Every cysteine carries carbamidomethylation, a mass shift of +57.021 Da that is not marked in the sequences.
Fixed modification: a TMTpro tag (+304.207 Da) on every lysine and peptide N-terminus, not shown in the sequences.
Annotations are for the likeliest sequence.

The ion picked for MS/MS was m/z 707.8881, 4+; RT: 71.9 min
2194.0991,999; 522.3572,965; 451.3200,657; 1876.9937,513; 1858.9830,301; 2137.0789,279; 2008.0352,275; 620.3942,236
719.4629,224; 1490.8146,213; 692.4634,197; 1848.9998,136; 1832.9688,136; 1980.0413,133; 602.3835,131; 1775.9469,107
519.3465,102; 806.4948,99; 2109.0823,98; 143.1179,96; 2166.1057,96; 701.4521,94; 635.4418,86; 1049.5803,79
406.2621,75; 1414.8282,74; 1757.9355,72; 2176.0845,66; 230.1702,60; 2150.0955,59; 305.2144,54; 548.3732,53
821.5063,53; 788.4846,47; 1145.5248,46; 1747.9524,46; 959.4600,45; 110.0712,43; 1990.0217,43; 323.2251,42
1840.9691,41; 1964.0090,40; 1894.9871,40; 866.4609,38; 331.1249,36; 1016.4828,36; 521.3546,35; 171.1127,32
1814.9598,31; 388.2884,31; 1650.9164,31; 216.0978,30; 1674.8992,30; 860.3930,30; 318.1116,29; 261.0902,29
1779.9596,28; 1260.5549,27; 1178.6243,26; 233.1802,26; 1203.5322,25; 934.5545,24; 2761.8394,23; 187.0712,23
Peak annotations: {"451.3200": "y1 +K", "522.3572": "y2 +A", "635.4418": "y3 +L", "692.4634": "y4 +G", "821.5063": "y5 +E", "1650.9164": "y13", "1779.9596": "y14 +E", "1894.9871": "y15 +D", "406.2621": "b1 +T", "519.3465": "b2 +I", "620.3942": "b3 +T", "719.4629": "b4 +V", "806.4948": "b5 +S", "934.5545": "b6 +Q", "1049.5803": "b7 +D", "1178.6243": "b8 +E", "1490.8146": "b11 +GVR", "1674.8992": "b13 +PS", "1775.9469": "b14 +T", "1876.9937": "b15 +T", "2008.0352": "b16 +M", "2137.0789": "b17 +E", "2194.0991": "b18 +G", "602.3835": "b3-H2O", "701.4521": "b4-H2O", "788.4846": "b5-H2O", "1757.9355": "b14-H2O", "1858.9830": "b15-H2O", "1990.0217": "b16-H2O", "2176.0845": "b18-H2O", "1747.9524": "a14", "1848.9998": "a15", "1980.0413": "a16", "2109.0823": "a17", "2166.1057": "a18", "143.1179": "internal GL-CO", "171.1127": "internal GL", "187.0712": "internal EG", "216.0978": "internal SQ", "261.0902": "internal ME", "318.1116": "internal MEG", "331.1249": "internal SQD", "305.2144": "whole tag"}
Call: TITVSQDEGVRPSTTMEGLAK
Estimated confidence: secure
Modifications: only the fixed ones
Theoretical neutral mass: 2827.5247 Da
Precursor error: -0.5 ppm
Bonds covered: 17 of 20
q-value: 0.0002
Measured neutral mass: 2827.523 Da
Residues whose order the peaks leave open: G9-R11, P12-S13

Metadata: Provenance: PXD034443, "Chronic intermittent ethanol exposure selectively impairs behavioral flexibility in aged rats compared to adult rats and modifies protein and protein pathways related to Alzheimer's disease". This one is from Rattus norvegicus. Sample conditions: material: hippocampus; time: young adult (8 weeks old at start); tmt mix: ethanol gavage and water gavage rats; fraction: 1. Peptides were generated by digestion with trypsin. The mass spectrometer used for acquisition was Q Exactive HF.